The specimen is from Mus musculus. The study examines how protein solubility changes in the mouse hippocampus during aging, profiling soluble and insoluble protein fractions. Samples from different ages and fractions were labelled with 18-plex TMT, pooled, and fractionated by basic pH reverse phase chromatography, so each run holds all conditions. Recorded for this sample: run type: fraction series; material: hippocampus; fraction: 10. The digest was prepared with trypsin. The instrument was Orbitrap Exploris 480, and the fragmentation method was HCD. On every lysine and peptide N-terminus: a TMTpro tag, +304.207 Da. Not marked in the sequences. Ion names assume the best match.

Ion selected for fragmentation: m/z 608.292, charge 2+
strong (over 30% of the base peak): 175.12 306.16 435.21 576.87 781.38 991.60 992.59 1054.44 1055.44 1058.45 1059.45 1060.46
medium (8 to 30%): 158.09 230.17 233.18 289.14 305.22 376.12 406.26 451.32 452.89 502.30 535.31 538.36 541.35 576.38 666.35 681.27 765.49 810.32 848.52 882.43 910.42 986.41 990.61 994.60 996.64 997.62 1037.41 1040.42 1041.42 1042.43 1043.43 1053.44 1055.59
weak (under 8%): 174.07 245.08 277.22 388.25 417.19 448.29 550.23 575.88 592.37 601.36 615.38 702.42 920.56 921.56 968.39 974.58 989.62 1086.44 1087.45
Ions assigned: [(175.12, "y1"), (306.16, "y2"), (435.21, "y3"), (550.23, "y4"), (681.27, "y5"), (810.32, "y6"), (406.26, "b1"), (535.31, "b2"), (666.35, "b3"), (781.38, "b4"), (910.42, "b5"), (158.09, "y1-NH3"), (289.14, "y2-NH3"), (417.19, "y3-H2O"), (882.43, "a5"), (376.12, "internal-EMD"), (305.22, "tag ion")]
Proposed sequence: TEMDEMR (99%)
Modified residues: only the fixed ones
Neutral mass: 1214.569 Da